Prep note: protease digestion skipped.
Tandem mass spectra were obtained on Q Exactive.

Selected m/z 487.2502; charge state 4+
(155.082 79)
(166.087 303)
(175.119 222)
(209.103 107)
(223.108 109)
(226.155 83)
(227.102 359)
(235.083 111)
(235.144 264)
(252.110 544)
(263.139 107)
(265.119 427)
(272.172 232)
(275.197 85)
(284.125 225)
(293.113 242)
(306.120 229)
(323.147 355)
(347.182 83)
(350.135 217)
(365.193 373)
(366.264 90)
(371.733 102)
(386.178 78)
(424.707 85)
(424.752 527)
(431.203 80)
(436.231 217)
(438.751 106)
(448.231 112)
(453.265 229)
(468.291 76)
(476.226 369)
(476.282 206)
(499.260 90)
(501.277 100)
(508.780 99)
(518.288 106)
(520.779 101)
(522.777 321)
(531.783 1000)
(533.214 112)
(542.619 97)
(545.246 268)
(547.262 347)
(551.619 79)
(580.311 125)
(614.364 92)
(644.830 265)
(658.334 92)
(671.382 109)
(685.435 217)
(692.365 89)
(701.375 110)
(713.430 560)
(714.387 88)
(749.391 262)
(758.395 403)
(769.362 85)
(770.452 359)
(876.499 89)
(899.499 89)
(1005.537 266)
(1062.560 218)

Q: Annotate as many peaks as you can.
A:
- y2, 223.108
- EGP internal, 284.125
- NHA internal, 323.147
- YEG internal, 350.135
- LNH internal, 365.193
- y4, 431.203
- LNHA internal, 436.231
- b7^2, 438.751
- b4, 501.277
- b9-18^2, 522.777
- b9^2, 531.783
- y5, 545.246
- b14^3, 551.619
- b10^2, 580.311
- b5, 614.364
- b11^2, 644.830
- y6, 658.334
- a6, 685.435
- b12-18^2, 692.365
- b12^2, 701.375
- b6, 713.430
- b13-18^2, 749.391
- b13^2, 758.395
- y7-18, 769.362
- b7, 876.499
- b8, 1005.537
- b9, 1062.560

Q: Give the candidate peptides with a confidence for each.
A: TDRKIVYEGPELNHAFG
Estimated confidence: 99%

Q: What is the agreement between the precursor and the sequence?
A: Calc. m/z 487.2496, error +1.2 ppm.

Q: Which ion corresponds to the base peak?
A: At m/z 531.783: b9^2, corresponding to the first 9 residues (TDRKIVYEG), charge 2+.

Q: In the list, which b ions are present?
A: b4, b5, b6, b7, b8, b9, b10, b11, b12, b13 and b14.

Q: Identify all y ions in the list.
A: y2, y4, y5 and y6.